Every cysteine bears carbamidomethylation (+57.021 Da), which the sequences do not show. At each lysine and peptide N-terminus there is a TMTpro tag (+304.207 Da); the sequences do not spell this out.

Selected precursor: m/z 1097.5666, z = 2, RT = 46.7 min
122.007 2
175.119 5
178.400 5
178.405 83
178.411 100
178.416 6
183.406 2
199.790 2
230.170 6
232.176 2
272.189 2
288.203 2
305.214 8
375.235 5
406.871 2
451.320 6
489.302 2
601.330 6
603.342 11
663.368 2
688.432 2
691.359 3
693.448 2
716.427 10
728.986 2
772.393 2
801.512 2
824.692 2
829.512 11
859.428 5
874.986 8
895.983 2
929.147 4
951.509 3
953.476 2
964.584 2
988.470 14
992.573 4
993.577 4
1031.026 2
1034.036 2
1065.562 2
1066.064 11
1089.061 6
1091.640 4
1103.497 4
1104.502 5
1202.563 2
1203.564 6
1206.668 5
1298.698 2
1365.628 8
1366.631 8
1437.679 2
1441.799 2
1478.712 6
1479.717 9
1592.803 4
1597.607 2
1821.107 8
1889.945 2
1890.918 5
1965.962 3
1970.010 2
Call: PSNILYVDESGNPESIR
Confidence: 99%
Alternative assignments: none
Precursor mass error: -2.4 ppm
Matched intensity: 34%
Backbone bonds with an ion: 13 of 16
Protein match: Ribosomal protein S6 kinase alpha-3 (RPS6KA3, P51812)
Taxon: Homo sapiens
Measured neutral mass: 2193.119 Da
Matched peaks: 988.47 -> y9; 829.51 -> b5; 603.34 -> b3; 716.43 -> b4; 1479.72 -> y13 M+1; 305.21 -> whole tag; 1366.63 -> y12 M+1; 1365.63 -> y12; 601.33 -> y5; 1478.71 -> y13; 1089.06 -> p-17^2+; 1104.50 -> y10 M+1; 375.24 -> y3; 859.43 -> y8; 1206.67 -> b8; 175.12 -> y1; 1103.50 -> y10; 993.58 -> b6 M+1; 992.57 -> b6; 1091.64 -> b7; 1202.56 -> y11; 772.39 -> y7; 964.58 -> a6; 489.30 -> b2; 688.43 -> a4; 801.51 -> a5; 288.20 -> y2

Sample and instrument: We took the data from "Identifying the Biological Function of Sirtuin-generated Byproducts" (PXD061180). The specimen is from Homo sapiens. Peptides were produced with trypsin as the protease. Mass spectrometer Orbitrap Fusion Lumos, fragmentation HCD.